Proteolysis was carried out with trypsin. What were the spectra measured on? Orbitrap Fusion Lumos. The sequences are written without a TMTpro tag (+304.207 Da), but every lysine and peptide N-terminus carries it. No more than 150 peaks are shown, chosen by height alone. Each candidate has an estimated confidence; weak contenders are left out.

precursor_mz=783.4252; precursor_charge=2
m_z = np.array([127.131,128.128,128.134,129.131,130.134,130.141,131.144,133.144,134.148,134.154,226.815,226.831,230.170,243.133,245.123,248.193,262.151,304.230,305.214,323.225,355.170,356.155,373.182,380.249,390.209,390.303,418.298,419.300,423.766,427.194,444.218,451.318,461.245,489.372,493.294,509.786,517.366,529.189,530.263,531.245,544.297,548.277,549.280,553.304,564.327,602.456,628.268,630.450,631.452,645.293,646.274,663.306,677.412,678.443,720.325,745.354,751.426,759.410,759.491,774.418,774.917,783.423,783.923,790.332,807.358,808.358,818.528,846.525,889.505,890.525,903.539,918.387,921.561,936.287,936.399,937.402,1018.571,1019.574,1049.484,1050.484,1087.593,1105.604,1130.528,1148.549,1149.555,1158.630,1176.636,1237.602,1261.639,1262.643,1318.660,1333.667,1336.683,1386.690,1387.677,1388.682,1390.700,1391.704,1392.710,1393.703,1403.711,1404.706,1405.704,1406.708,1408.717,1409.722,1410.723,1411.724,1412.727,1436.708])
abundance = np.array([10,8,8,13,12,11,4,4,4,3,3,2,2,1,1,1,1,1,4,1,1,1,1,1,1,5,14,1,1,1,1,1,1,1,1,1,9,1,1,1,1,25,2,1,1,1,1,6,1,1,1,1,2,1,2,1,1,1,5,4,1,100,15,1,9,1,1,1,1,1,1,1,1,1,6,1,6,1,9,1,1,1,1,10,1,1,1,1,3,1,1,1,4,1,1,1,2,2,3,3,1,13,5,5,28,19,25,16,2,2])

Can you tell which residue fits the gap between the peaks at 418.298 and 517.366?
A residue mass of 99.068, that of valine (V), matches the observed gap of 99.068.

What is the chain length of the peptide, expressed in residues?
Number of residues: 12.

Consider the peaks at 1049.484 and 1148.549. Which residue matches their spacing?
With a residue mass of 99.068, valine (V) matches the gap of 99.065.

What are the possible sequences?
LVIESGDSAQSR (0.99)

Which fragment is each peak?
127.131,reporter
128.128,reporter
128.134,reporter
129.131,reporter
130.134,reporter
130.141,reporter
131.144,reporter
133.144,reporter
134.148,reporter
134.154,reporter
243.133,internal IE
245.123,y2-NH3
262.151,y2
305.214,tag ion
373.182,y3-NH3
390.209,y3
390.303,a1
418.298,b1
419.300,b1 isotope
444.218,y4-NH3
461.245,y4
489.372,a2
517.366,b2
530.263,y5-H2O
531.245,y5-NH3
548.277,y5
549.280,y5 isotope
602.456,a3
630.450,b3
631.452,b3 isotope
645.293,y6-H2O
646.274,y6-NH3
663.306,y6
720.325,y7
759.491,b4
774.418,parent-H2O^2
774.917,parent-H2O^2 isotope
783.423,parent^2
783.923,parent^2 isotope
790.332,y8-NH3
807.358,y8
808.358,y8 isotope
818.528,a5
846.525,b5
903.539,b6
918.387,y9-H2O
936.399,y9
937.402,y9 isotope
1018.571,b7
1019.574,b7 isotope
1049.484,y10
1050.484,y10 isotope
1087.593,b8-H2O
1105.604,b8
1148.549,y11
1149.555,y11 isotope
1158.630,b9-H2O
1176.636,b9